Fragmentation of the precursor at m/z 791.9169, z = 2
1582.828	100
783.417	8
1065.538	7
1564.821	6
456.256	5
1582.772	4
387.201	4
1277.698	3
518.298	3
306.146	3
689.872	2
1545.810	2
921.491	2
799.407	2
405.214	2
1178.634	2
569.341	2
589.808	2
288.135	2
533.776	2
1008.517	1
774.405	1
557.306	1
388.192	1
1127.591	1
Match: GFTVIGSHSQLPSPR
Confidence: 99%
Other possibilities: nothing close
Mods: none; Theoretical neutral mass: 1581.8263 Da; Precursor error: -4.5 ppm; Share of listed intensity explained: 90%; Backbone bonds with an ion: 9 of 14; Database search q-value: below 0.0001; Organism: Akkermansia muciniphila; Stretches of unproven order: G1-F2, S9-Q10, P12-R15
Fragment matches: b3-H2O = 288.135, b3 = 306.146, b4-H2O = 387.201, b4 = 405.214, y4 = 456.256, b5 = 518.298, b6-H2O = 557.306, y5 = 569.341, y11^2 = 589.808, y13^2 = 689.872, precursor-NH3^2 = 783.417, b8 = 799.407, y8 = 921.491, y9 = 1008.517, y10 = 1065.538, b11 = 1127.591, y11 = 1178.634, y12 = 1277.698, precursor = 1582.828

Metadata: Sample: Akkermansia muciniphila ATCC BAA-835. Sample details: strain: ATCC BAA-835; treatment: monoculture; medium: BHI base medium; material: cell pellet; time: 24 h. Proteins were digested with trypsin. Source instrument: timsTOF Pro.